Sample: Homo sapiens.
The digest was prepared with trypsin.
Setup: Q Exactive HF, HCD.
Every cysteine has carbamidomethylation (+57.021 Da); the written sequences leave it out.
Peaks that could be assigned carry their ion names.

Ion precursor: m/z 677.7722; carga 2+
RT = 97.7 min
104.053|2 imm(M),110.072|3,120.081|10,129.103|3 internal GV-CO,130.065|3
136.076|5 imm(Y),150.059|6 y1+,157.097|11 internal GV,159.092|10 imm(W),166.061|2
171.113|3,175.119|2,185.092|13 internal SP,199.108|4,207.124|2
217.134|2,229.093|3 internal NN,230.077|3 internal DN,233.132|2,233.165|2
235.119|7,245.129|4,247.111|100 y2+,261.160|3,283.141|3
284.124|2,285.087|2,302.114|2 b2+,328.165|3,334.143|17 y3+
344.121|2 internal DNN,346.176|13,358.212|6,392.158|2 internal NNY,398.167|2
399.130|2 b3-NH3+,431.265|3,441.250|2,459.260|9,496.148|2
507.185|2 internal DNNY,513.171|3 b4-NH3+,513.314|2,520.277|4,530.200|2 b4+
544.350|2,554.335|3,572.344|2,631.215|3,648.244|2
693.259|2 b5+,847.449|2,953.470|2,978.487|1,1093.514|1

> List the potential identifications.
WDNNYGDGVSPM
Est. probability: 99%